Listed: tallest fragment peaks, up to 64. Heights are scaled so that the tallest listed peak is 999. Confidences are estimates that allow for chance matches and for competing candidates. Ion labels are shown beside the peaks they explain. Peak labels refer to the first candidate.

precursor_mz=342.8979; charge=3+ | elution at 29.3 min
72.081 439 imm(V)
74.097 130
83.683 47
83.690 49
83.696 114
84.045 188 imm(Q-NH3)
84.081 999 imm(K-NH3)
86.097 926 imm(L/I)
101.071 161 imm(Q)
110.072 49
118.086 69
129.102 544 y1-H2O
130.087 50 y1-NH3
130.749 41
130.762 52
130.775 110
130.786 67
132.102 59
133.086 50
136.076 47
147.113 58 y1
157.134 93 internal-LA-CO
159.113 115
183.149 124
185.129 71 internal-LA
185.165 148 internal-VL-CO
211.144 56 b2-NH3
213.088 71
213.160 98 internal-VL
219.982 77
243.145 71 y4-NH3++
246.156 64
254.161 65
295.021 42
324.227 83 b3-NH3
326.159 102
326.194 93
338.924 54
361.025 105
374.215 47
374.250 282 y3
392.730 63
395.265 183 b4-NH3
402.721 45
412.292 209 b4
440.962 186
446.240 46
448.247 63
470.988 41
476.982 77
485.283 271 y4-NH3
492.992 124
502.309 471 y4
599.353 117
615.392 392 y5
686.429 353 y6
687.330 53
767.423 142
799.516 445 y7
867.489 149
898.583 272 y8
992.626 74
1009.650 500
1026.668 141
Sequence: KVLALQARK, near certain
Monoisotopic mass: 1025.6709 Da; Mass error: +0.9 ppm; Share of listed intensity explained: 65%; Bond coverage: 7 of 8; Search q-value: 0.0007; From protein: SRSF protein kinase 1 (SRPK1, Q96SB4); Taxon: Homo sapiens; Precursor neutral mass: 1025.672 Da; Order not shown by the fragments: A7-R8

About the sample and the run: This sample is of Homo sapiens origin. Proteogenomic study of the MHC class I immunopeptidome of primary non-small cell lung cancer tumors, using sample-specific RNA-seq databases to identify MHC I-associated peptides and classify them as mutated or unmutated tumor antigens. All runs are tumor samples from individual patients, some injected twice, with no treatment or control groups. The sample: material: lung tumor tissue; clinical group: non-small cell lung carcinoma; extract: MHC class I immunoprecipitation (W6/32), eluted peptides. No enzymatic digestion preceded the measurement of these peptides. The instrument in this experiment was orbitrap.